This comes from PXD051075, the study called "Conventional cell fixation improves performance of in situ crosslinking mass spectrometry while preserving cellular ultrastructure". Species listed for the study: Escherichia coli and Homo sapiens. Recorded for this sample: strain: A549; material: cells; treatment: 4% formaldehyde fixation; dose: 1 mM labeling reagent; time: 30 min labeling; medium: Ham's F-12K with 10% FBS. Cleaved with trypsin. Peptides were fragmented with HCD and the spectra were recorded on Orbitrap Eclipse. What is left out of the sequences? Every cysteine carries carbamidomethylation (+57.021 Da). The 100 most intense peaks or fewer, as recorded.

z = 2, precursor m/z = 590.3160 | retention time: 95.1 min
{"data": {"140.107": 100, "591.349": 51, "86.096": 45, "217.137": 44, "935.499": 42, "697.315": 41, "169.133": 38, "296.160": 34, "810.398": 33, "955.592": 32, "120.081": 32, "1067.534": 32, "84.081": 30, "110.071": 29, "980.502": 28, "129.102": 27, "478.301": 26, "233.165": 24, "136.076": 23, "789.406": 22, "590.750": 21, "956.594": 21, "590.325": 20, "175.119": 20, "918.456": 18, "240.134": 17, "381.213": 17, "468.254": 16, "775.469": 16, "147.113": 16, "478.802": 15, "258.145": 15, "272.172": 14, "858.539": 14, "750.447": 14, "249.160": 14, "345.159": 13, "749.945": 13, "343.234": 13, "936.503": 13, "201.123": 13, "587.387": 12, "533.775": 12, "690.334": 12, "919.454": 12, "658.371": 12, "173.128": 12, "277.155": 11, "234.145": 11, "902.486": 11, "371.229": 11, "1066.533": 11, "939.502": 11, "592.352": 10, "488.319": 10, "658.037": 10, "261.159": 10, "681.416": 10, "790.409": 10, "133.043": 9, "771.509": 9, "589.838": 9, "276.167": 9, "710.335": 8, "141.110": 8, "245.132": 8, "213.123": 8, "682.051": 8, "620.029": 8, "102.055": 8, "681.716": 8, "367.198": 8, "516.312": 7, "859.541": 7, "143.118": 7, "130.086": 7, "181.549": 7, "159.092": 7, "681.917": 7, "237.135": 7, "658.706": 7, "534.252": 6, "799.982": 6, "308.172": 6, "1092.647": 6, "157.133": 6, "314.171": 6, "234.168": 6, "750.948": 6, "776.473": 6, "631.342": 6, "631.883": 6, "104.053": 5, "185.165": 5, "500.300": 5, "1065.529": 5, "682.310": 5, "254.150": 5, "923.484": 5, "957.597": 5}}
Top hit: LMCK[Propionyl]PIFSK 0.75
Precursor neutral mass: 1178.617 Da
Ions assigned:
84.08  Imm-K-NH3
86.10  Imm-L/I
104.05  Imm-M
120.08  Imm-F
129.10  y1-H2O+
130.09  y1-NH3+
133.04  Imm-C(cam)
147.11  y1+
217.14  a2+
234.15  y2+
245.13  b2+
381.21  y3+
468.25  y7++
533.78  y8++
775.47  y6+
776.47  y6+ isotope
935.50  y7+
936.50  y7+ isotope
1066.53  y8+